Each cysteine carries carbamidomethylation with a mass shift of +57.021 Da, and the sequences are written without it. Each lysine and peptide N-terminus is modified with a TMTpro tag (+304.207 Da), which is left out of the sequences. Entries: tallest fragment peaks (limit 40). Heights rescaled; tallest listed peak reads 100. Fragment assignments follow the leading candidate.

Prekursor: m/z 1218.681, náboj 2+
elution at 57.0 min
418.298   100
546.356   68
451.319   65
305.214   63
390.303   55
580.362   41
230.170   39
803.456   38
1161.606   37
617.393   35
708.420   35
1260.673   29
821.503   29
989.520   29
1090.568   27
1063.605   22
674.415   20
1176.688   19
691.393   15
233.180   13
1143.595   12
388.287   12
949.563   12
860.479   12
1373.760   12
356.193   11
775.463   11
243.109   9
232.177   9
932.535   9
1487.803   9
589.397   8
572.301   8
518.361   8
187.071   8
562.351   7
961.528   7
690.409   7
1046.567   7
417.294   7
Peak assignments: 451.32 y1, 580.36 y2, 708.42 y3, 821.50 y4, 949.56 y5, 1063.61 y6, 1176.69 y7, 418.30 b1, 546.36 b2, 617.39 b3, 674.42 b4, 803.46 b5, 860.48 b6, 989.52 b7, 1090.57 b8, 1161.61 b9, 1260.67 b10, 1373.76 b11, 1487.80 b12, 562.35 y2-18, 690.41 y3-18, 691.39 y3-17, 932.54 y5-17, 1143.60 b9-18, 390.30 a1, 518.36 a2, 589.40 a3, 775.46 a5, 961.53 a7, 187.07 int(GE), 243.11 int(NQ), 356.19 int(LNQ), 305.21 intact tag
Assignment: IQAGEGETAVLNQLQEK (prob. 0.99)
Modifications: only the fixed ones
Chemical formula: C93[13C]14H180N24[15N]4O35
Monoisotopic mass: 2435.3517 Da
Explained intensity: 90%
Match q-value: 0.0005
From protein: Early endosome antigen 1 (EEA1, Q15075)
Residues: 553-569
Observed mass: 2435.347 Da
Residues the ladder does not order: none

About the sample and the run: This sample is of Homo sapiens origin. Recorded for this sample: strain: PC3; fraction: 8. Peptides were generated by digestion with trypsin. Instrument: Q Exactive; fragmentation: HCD.